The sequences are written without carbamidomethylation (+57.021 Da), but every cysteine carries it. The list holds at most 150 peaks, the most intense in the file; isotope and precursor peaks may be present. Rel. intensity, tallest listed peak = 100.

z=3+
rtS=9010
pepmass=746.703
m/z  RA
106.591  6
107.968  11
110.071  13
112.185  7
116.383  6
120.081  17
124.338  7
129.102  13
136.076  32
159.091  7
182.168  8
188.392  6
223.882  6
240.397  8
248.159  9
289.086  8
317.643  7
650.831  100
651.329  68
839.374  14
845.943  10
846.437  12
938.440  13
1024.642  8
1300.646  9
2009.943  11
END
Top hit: SHPLMDSAVPPIADEPWFTK
Chance of being right: 60%
Fragment ions: 650.831 (y11++) | 651.329 (y11++ iso1) | 120.081 (immonium F) | 839.374 (b8) | 110.071 (immonium H) | 938.440 (b9) | 129.102 (y1-H2O) | 248.159 (y2) | 1300.646 (y11) | 159.091 (immonium W)

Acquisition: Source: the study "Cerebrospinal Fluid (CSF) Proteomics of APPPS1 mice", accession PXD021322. The sample originates from Mus musculus. Sample details: material: cerebrospinal fluid; time: adult. Protein digestion was performed with trypsin. Mass spectrometer: Q Exactive. Fragmentation method: HCD.